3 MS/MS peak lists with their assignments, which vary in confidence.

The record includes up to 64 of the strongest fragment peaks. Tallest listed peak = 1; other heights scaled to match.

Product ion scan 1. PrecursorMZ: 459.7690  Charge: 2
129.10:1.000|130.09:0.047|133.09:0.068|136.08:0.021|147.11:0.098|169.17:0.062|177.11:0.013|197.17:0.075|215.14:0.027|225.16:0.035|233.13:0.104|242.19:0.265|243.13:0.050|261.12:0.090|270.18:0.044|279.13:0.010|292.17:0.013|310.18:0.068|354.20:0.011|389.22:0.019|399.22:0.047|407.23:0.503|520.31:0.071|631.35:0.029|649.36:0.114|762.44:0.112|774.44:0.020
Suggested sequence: (+57.02)-VLEIPYK (probable, 90%)
Precursor error: +1.3 ppm; Neutral mass: 917.523 Da
Fragment matches: 129.10 (a(1)), 130.09 (y(1)-NH3), 136.08 (immonium Y), 147.11 (y(1)), 215.14 (int(LE-CO)), 233.13 (int(PY-CO)), 242.19 (a(2)), 243.13 (int(LE)), 261.12 (int(PY)), 270.18 (b(2)), 292.17 (y(2)-H2O), 310.18 (y(2)), 389.22 (y(3)-H2O), 399.22 (b(3)), 407.23 (y(3)), 520.31 (y(4)), 631.35 (y(5)-H2O), 649.36 (y(5)), 762.44 (y(6))

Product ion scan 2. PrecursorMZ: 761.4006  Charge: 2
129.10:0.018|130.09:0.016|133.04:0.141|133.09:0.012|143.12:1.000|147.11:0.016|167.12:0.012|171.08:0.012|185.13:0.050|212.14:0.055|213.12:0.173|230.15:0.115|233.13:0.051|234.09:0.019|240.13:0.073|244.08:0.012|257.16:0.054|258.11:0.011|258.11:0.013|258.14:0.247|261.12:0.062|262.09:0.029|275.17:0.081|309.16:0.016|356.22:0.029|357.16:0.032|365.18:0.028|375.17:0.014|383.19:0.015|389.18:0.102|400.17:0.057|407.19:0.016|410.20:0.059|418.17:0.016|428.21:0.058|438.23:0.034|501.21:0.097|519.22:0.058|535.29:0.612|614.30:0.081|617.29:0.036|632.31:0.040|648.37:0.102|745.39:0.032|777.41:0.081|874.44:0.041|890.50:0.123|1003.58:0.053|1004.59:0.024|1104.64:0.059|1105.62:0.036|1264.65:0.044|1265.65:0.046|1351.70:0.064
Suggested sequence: (+57.02)-LSC(+57.02)TILEIPYQK (probable, 85%)
Precursor error: -2.8 ppm; Neutral mass: 1520.787 Da
Fragment matches: 129.10 (y(1)-H2O), 130.09 (y(1)-NH3), 133.04 (immonium C(cam)), 143.12 (a(1)), 147.11 (y(1)), 230.15 (a(2)), 233.13 (int(PY-CO)), 234.09 (int(C(+57.02)T-CO)), 240.13 (b(2)-H2O), 244.08 (int(C(+57.02)T-H2O)), 257.16 (y(2)-H2O), 258.14 (b(2)), 261.12 (int(PY)), 262.09 (int(C(+57.02)T)), 275.17 (y(2)), 356.22 (int(ILE)), 357.16 (int(C(+57.02)TI-H2O)), 375.17 (int(C(+57.02)TI)), 389.18 (int(PYQ)), 400.17 (b(3)-H2O), 418.17 (b(3)), 438.23 (y(3)), 501.21 (b(4)-H2O), 519.22 (b(4)), 535.29 (y(4)), 614.30 (b(5)-H2O), 632.31 (b(5)), 648.37 (y(5)), 745.39 (b(6)), 777.41 (y(6)), 874.44 (b(7)), 890.50 (y(7)), 1003.58 (y(8)), 1104.64 (y(9)), 1264.65 (y(10)), 1265.65 (y(10) M+1), 1351.70 (y(11))

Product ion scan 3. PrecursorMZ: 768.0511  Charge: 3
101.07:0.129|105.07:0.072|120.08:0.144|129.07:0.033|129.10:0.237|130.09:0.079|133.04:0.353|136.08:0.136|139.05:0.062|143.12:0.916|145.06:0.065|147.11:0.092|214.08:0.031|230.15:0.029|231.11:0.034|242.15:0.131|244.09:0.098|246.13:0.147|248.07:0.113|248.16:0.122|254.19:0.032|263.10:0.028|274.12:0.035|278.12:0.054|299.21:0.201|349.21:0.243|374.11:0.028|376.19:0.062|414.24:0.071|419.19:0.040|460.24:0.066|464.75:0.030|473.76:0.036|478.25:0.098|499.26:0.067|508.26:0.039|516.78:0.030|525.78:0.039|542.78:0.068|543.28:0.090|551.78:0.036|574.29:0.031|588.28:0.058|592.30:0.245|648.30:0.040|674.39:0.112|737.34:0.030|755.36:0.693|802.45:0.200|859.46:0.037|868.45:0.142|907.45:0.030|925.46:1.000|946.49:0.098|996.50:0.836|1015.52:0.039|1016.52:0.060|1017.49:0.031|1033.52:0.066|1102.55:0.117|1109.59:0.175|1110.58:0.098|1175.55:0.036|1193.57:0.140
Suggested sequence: (+57.02)-IKDFLQGSSC(+57.02)IAGIYNETTK (possible, 55%); alternatively IK(+57.02)DFLQGSSC(+57.02)IAGIYNETTK (unlikely, 10%)
Neutral mass: 2301.131 Da
Fragment matches (top candidate): 101.07 (immonium Q), 120.08 (immonium F), 129.07 (int(AG)), 129.10 (y(1)-H2O), 130.09 (y(1)-NH3), 133.04 (immonium C(cam)), 136.08 (immonium Y), 143.12 (a(1)), 145.06 (int(GS)), 147.11 (y(1)), 230.15 (y(2)-H2O), 242.15 (int(LQ)), 244.09 (int(NE)), 246.13 (int(C(+57.02)I-CO)), 248.07 (int(SC(+57.02))), 248.16 (y(2)), 263.10 (int(DF)), 274.12 (int(C(+57.02)I)), 278.12 (int(YN)), 299.21 (b(2)), 349.21 (y(3)), 376.19 (int(DFL)), 414.24 (b(3)), 460.24 (y(4)-H2O), 464.75 (b(8)-H2O²⁺), 473.76 (b(8)²⁺), 478.25 (y(4)), 508.26 (b(9)-H2O²⁺), 574.29 (y(5)-H2O), 588.28 (b(10)-H2O²⁺), 592.30 (y(5)), 674.39 (b(5)), 737.34 (y(6)-H2O), 755.36 (y(6)), 802.45 (b(6)), 859.46 (b(7)), 868.45 (y(7)), 907.45 (y(8)-H2O), 925.46 (y(8)), 946.49 (b(8)), 996.50 (y(9)), 1015.52 (b(9)-H2O), 1016.52 (b(9)-NH3), 1033.52 (b(9)), 1109.59 (y(10)), 1175.55 (b(10)-H2O), 1193.57 (b(10))

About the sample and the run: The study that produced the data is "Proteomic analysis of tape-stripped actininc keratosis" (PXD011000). The sample was sourced from Homo sapiens. The study evaluates tape stripping of the stratum corneum as a non-invasive way to profile the skin proteome in actinic keratosis. Tape strips from lesional and normal skin of five patients were analysed by label-free LC-MS/MS, each in two technical replicate injections. Proteolytic enzyme: trypsin. Run on Q Exactive, fragmented with HCD.